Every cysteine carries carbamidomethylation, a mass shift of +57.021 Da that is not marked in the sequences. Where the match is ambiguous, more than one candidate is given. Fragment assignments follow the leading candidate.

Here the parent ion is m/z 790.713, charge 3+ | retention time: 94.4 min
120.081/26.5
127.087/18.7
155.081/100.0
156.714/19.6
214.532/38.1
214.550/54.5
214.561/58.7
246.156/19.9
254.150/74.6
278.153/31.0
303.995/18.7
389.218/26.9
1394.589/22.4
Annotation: y2 278.153; y13 1394.589; b2 155.081; b3 254.150; a2 127.087; immonium F 120.081
Best hit: GPVYLLFSVN[Deamidated]GSGHFCGVAEMK (prob. 0.60) / something unlisted (prob. 0.40)
Measured neutral mass: 2369.117 Da

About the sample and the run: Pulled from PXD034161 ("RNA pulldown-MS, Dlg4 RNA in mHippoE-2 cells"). The origin of the sample is Mus musculus. Sample conditions: strain: mHippoE-2; material: hippocampal cell line lysate; extract: RNA pulldown, streptavidin-agarose, biotin elution. Protease: trypsin. MS/MS acquired on Q Exactive HF.